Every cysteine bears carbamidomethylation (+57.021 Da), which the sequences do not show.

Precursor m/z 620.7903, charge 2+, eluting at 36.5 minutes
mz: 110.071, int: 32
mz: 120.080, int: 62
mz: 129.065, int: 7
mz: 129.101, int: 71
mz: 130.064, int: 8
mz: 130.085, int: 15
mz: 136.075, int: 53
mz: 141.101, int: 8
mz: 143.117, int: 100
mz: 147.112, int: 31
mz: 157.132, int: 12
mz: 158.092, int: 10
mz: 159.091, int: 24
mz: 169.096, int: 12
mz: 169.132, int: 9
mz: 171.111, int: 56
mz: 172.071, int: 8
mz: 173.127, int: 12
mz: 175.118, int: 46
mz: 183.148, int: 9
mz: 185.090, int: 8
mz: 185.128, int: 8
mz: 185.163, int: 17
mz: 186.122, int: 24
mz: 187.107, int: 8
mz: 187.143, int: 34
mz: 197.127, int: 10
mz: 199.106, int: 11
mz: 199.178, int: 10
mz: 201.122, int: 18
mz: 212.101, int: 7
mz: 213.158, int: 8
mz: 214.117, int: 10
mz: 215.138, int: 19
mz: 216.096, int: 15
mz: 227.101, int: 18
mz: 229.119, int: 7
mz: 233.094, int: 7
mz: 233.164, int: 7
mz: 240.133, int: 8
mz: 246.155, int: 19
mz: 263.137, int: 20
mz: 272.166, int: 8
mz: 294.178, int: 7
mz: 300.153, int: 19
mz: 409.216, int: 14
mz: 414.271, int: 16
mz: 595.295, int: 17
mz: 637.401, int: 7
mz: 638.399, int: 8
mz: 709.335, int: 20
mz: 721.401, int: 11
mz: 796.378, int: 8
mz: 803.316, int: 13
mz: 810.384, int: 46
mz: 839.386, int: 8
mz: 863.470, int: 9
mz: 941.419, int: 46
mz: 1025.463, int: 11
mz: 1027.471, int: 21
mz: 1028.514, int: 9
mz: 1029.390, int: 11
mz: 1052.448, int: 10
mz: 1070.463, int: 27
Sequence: GLEMTNWYAR
Confidence: 0.99
Other candidates: -
Elemental formula: C55H81N15O16S
Backbone bonds with an ion: 8 of 9
Annotation: 175.118 = y1; 246.155 = y2; 409.216 = y3; 595.295 = y4; 709.335 = y5; 810.384 = y6; 941.419 = y7; 1070.463 = y8; 171.111 = b2; 300.153 = b3; 158.092 = y1-NH3; 1052.448 = y8-H2O; 143.117 = a2; 216.096 = internal-TN; 233.094 = internal-MT; 136.075 = Y immonium; 159.091 = W immonium

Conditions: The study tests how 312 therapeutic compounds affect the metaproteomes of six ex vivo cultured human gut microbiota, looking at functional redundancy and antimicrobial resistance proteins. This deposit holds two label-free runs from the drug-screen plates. The proteins had been digested by trypsin. Peptides were fragmented with HCD and the spectra were recorded on Orbitrap Exploris 480.